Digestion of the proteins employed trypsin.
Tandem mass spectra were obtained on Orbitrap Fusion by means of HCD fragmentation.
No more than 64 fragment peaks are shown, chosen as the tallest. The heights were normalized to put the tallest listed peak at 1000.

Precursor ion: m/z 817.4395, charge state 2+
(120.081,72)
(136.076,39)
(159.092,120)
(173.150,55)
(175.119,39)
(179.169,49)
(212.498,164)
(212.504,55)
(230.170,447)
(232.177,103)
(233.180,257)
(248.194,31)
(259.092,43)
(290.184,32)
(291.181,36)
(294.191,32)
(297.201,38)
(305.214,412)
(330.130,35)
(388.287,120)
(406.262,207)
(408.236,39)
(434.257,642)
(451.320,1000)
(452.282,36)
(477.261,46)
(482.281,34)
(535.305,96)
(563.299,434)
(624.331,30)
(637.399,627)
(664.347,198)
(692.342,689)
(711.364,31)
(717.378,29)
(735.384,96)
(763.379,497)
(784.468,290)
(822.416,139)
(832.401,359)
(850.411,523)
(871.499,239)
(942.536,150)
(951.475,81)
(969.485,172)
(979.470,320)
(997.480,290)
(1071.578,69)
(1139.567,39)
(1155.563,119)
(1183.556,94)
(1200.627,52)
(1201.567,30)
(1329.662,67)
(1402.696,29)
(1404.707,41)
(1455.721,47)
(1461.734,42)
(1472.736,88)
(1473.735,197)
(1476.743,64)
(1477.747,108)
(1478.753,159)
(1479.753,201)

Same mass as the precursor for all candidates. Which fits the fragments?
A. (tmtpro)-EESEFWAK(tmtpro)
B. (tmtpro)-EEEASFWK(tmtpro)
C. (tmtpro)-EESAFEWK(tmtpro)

Candidate B.

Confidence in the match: high
Fragment assignments: F immonium = 120.081; W immonium = 159.092; internal EE = 259.092; intact tag = 305.214; internal EEA = 330.130; a(1) = 406.262; b(1) = 434.257; y(1) = 451.320; a(2) = 535.305; b(2) = 563.299; y(2) = 637.399; a(3) = 664.347; b(3) = 692.342; a(4) = 735.384; b(4) = 763.379; y(3) = 784.468; a(5) = 822.416; b(5)-H2O = 832.401; b(5) = 850.411; y(4) = 871.499; y(5) = 942.536; a(6) = 969.485; b(6)-H2O = 979.470; b(6) = 997.480; y(6) = 1071.578; a(7) = 1155.563; b(7) = 1183.556; y(7) = 1200.627